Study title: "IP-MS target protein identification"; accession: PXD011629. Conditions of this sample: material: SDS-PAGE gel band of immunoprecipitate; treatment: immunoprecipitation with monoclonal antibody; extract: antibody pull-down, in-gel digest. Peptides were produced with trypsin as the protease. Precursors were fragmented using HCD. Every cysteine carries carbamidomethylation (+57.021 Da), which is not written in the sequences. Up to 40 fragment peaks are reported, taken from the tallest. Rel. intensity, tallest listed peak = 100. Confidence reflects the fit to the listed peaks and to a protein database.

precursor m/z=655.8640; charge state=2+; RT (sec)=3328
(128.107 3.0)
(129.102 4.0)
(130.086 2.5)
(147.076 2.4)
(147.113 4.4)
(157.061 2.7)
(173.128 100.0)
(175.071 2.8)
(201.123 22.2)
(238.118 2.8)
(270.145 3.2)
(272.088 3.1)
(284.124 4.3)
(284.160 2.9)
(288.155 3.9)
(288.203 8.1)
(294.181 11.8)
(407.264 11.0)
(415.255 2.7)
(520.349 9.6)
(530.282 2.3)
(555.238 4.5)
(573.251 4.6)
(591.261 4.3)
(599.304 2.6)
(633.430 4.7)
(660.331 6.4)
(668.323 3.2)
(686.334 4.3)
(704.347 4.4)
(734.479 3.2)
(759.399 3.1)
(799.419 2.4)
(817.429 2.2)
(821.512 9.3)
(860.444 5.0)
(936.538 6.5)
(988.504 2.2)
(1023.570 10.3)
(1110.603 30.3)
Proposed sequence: SLSSDSTLLLFK - near certain, 99%
Theoretical neutral mass: 1309.7129 Da | Explained intensity: 77% | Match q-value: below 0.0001 | Taxon: Homo sapiens | Neutral mass: 1309.713 Da | Order taken from the database: S1-L2
Annotation:
129.102 y1-H2O
130.086 y1-NH3
147.076 internal SS-CO
147.113 y1
157.061 internal SS-H2O
173.128 a2
175.071 internal SS
201.123 b2
270.145 b3-H2O
288.155 b3
294.181 y2
407.264 y3
415.255 internal STLL
520.349 y4
633.430 y5
734.479 y6
821.512 y7
936.538 y8
1023.570 y9
1110.603 y10